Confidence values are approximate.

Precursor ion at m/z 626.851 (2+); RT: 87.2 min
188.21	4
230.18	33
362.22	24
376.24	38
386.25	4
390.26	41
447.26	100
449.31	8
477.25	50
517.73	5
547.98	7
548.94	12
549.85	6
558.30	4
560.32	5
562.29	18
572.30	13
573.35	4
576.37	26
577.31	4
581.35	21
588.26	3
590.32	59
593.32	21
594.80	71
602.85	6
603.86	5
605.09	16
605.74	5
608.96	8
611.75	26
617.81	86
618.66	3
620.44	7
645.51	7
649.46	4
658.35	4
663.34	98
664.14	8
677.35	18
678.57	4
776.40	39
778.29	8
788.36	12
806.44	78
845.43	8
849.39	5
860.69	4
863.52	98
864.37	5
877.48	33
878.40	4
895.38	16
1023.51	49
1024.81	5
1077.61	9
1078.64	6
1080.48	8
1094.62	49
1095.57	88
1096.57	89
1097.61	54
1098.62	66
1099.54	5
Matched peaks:
447.26	y2
863.52	y6
663.34	y4
617.81	p-H2O++
806.44	b5
590.32	b3
477.25	b2
390.26	b1
776.40	y5
376.24	y1
877.48	b6
576.37	y3
362.22	a1
677.35	b4
562.29	a3
572.30	b3-H2O
788.36	b5-H2O
449.31	a2
845.43	y6-H2O
645.51	y4-H2O
864.37	y6 iso1
573.35	b3-H2O iso1
577.31	y3 iso1
558.30	y3-H2O
649.46	a4
878.40	b6 iso1
Match: (tmt)-C(cam)SISEAK(tmt)
Certainty: 99%
Theoretical neutral mass: 1251.6899 Da
Bond coverage: 6 of 6
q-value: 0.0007
Protein match: Glucokinase regulatory protein (Gckr, Q07071)
Order taken from the database: none

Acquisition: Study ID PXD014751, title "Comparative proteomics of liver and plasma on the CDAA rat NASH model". This one is from Rattus norvegicus. Sample details: strain: Han Wistar (RjHan:WI); time: 12 weeks on diet; diet: CDAA and CSAA animals mixed in one TMT plex. Proteins were proteolysed with trypsin. The fragmentation method was CID, and the measurements were made on Orbitrap Fusion Lumos. Fragment m/z values are accurate only to about 0.5.